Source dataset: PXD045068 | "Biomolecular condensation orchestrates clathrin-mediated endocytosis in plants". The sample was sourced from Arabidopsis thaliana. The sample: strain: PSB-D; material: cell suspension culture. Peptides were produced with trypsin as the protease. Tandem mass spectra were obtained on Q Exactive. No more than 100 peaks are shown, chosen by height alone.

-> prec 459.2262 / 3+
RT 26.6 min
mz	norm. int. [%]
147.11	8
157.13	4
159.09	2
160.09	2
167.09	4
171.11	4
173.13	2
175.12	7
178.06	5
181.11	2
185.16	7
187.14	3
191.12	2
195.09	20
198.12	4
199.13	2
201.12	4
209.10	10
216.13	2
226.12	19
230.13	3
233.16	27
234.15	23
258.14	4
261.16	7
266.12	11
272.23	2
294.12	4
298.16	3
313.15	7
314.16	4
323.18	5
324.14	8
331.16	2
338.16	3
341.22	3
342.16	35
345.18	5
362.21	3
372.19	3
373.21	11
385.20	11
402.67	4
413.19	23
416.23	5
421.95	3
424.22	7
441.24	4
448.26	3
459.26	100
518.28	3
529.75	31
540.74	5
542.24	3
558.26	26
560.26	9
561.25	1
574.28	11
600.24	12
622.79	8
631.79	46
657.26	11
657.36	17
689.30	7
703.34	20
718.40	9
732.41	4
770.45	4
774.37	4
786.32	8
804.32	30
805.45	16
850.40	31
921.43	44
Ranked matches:
1) IFGHAFEDPQSK 99%
PTMs: none | Chemical formula: C63H90N16O19 | Precursor error: -0.0 ppm | Neutral mass: 1374.657 Da | Residues whose order the peaks leave open: none
Assignments: 147.11 [y1]; 167.09 [internal-GH-28]; 181.11 [internal-HA-28]; 195.09 [internal-GH]; 198.12 [internal-PQ-28]; 209.10 [internal-HA]; 216.13 [y2-18]; 226.12 [internal-PQ]; 230.13 [y4^2+]; 233.16 [a2]; 234.15 [y2]; 261.16 [b2]; 266.12 [internal-GHA]; 313.15 [internal-PQS]; 342.16 [internal-FGH]; 345.18 [y3-17]; 362.21 [y3]; 413.19 [internal-FGHA]; 441.24 [y4-18]; 529.75 [y9^2+]; 558.26 [y10^2+]; 574.28 [y5]; 622.79 [y11-18^2+]; 631.79 [y11^2+]; 703.34 [y6]; 850.40 [y7]; 921.43 [y8]